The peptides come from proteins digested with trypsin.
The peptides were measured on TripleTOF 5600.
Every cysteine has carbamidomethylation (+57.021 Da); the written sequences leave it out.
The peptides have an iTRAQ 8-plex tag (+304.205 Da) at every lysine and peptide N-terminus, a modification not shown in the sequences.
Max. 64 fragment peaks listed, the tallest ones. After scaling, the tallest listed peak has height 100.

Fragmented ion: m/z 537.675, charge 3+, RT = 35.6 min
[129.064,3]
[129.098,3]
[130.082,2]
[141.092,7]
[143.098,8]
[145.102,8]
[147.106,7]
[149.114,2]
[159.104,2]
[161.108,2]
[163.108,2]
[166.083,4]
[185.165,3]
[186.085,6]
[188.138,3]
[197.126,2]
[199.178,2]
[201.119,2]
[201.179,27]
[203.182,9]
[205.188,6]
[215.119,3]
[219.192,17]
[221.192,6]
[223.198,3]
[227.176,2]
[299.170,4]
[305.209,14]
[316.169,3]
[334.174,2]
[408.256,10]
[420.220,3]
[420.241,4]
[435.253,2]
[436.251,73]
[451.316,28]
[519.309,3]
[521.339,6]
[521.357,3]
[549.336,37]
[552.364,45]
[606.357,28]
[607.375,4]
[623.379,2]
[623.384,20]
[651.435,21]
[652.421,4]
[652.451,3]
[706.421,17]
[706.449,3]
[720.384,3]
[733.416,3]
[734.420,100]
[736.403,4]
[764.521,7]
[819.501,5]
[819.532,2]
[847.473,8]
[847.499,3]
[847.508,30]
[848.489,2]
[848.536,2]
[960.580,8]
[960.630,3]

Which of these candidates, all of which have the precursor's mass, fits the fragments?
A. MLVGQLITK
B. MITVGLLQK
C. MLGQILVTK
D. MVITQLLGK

C, MLGQILVTK. b and y ions matched to peaks: 4 for A, 3 for B, 10 for C and 2 for D.

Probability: 99%
Assigned peaks: y1 = 451.316, y2 = 552.364, y3 = 651.435, y4 = 764.521, b1 = 436.251, b2 = 549.336, b3 = 606.357, b4 = 734.420, b5 = 847.499, b6 = 960.580, a1 = 408.256, a2 = 521.339, a4 = 706.421, a5 = 819.501, int. IL-CO = 199.178, int. IL = 227.176, int. LGQ = 299.170